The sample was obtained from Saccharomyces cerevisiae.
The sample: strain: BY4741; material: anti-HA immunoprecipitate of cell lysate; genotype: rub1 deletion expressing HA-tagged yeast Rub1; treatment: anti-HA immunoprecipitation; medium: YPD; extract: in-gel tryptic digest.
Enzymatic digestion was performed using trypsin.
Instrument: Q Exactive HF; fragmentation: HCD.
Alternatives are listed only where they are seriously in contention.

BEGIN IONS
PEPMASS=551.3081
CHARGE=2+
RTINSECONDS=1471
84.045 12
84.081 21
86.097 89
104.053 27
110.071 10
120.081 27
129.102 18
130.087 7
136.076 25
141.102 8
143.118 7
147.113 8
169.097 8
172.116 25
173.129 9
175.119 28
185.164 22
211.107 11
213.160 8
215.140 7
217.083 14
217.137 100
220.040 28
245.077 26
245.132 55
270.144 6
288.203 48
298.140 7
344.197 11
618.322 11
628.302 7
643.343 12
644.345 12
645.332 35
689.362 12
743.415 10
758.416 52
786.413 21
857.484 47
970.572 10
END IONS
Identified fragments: [(175.119, "y1 +R"), (288.203, "y2 +L"), (645.332, "y5 +NQD"), (758.416, "y6 +L"), (857.484, "y7 +V"), (970.572, "y8 +L"), (245.132, "b2 +ML"), (344.197, "b3 +V"), (628.302, "y5-NH3"), (217.137, "a2"), (185.164, "int(LV-CO)"), (213.160, "int(LV)"), (84.045, "Q-NH3 immonium"), (86.097, "L/I immonium"), (104.053, "M immonium")]
Best candidate: MLVLNQDLR, near certain
Elemental formula: C47H84N14O14S; Bonds covered: 6 of 8; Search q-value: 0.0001; Source protein: E3 ubiquitin-protein ligase linker protein MMS1 (MMS1, Q06211); Observed mass: 1100.602 Da; Stretches of unproven order: N5-D7